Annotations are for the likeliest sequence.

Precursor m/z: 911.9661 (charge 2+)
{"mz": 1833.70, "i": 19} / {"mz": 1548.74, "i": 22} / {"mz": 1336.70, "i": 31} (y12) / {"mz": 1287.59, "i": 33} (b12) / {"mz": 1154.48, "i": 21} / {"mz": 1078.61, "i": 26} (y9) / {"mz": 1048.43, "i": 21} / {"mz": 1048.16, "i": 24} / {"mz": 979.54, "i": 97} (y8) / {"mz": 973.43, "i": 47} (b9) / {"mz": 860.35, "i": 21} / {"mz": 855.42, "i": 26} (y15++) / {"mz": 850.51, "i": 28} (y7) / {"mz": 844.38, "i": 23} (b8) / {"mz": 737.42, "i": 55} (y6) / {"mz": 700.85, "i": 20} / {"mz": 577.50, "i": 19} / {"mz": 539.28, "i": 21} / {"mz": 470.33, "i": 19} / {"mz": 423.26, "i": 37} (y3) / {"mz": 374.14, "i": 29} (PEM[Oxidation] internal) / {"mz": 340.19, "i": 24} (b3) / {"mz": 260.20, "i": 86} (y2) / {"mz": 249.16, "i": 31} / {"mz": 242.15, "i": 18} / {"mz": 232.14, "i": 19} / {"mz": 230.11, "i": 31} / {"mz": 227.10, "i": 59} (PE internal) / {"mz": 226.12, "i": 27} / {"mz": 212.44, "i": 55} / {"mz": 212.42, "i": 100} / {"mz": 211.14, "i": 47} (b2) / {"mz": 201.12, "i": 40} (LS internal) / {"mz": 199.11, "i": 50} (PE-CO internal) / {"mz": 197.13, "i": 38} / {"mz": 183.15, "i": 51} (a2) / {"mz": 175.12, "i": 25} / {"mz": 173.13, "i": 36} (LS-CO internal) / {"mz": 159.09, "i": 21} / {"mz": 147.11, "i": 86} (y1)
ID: LPEM[Oxidation]GSNVELSNLYLK (confidence 99%)
Mods: oxidation on M4 | Chemical formula: C80H131N19O27S | Precursor mass error: -0.3 ppm | Matched intensity: 61% | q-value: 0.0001 | Protein's organism: Homo sapiens | Residues whose order the peaks leave open: G5-N7, S11-N12

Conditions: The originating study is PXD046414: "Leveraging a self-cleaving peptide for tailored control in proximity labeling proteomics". The analysed material came from Homo sapiens. Sample details: material: cells; extract: streptavidin pull-down of biotinylated proteins. Protein cleavage by trypsin. Mass spectrometer: Q Exactive HF. These are deconvoluted peaks, so an ion of higher charge, the precursor included, can appear at its 1+ m/z.